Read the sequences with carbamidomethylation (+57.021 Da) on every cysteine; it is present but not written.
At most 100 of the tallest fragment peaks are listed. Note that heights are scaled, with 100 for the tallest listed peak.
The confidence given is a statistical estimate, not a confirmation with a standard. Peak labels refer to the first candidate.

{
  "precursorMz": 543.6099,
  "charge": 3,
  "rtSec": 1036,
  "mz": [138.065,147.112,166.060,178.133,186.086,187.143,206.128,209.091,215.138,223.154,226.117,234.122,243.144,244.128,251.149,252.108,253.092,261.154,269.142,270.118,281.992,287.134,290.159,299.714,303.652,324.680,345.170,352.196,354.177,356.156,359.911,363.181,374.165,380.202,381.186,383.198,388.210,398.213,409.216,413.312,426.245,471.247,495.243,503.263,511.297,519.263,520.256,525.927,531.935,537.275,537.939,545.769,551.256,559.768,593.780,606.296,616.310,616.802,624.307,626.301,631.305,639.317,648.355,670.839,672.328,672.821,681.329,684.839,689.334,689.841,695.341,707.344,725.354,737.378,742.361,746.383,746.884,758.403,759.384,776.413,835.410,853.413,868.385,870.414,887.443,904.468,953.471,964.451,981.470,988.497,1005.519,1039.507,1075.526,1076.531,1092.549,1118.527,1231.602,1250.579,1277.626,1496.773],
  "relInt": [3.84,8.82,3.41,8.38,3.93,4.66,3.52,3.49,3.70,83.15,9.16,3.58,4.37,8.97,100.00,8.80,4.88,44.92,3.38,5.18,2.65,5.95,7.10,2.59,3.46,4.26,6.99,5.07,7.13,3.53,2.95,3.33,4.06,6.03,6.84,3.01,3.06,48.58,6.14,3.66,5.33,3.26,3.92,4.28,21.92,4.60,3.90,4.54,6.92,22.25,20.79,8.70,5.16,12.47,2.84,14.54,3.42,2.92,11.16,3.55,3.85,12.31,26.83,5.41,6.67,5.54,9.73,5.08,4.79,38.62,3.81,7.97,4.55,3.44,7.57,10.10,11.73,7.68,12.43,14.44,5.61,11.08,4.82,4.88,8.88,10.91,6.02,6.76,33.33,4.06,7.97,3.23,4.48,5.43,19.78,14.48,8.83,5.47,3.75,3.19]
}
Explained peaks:
  147.11 y1 +K
  261.15 y2 +N
  398.21 y3 +H
  511.30 y4 +I
  648.36 y5 +H
  324.68 y5^2
  776.41 y6 +Q
  904.47 y7 +Q
  1005.52 y8 +T
  503.26 y8^2
  1092.55 y9 +S
  1277.63 y11 +GQ
  639.32 y11^2
  689.84 y12^2 +T
  746.38 y13^2 +L
  251.15 b2 +HL
  352.20 b3 +T
  409.22 b4 +G
  537.28 b5 +Q
  269.14 b5^2
  624.31 b6 +S
  725.35 b7 +T
  363.18 b7^2
  853.41 b8 +Q
  981.47 b9 +Q
  1118.53 b10 +H
  559.77 b10^2
  1231.60 b11 +I
  616.31 b11^2
  684.84 b12^2 +H
  243.14 y2-H2O
  244.13 y2-NH3
  380.20 y3-H2O
  381.19 y3-NH3
  759.38 y6-NH3
  887.44 y7-NH3
  988.50 y8-NH3
  1075.53 y9-NH3
  681.33 y12-NH3^2
  737.38 y13-H2O^2
  519.26 b5-H2O
  606.30 b6-H2O
  303.65 b6-H2O^2
  707.34 b7-H2O
  354.18 b7-H2O^2
  964.45 b9-NH3
  551.26 b10-NH3^2
  223.15 a2
  953.47 a9
  537.94 precursor-NH3^3
  186.09 internal GQ
  187.14 internal LT-CO
  215.14 internal LT
  252.11 internal HN
  287.13 internal TGQ
  374.17 internal TGQS
  388.21 internal HIH
  746.88 y13^2 iso1
  1076.53 y9-NH3 iso1
Peptide: HLTGQSTQQHIHNK (near certain, 99%)
Modified residues: none
Chemical formula: C68H109N25O22
Mass error: -6.2 ppm
Bonds covered: 13 of 13
Precursor neutral mass: 1627.808 Da

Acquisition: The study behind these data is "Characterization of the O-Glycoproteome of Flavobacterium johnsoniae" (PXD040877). Derived from Flavobacterium johnsoniae UW101. Conditions of this sample: strain: UW101; material: soluble fraction; extract: SDS-PAGE gel bands, trypsin digest. Proteins were proteolysed with trypsin. The measurements were made on Orbitrap Fusion Lumos.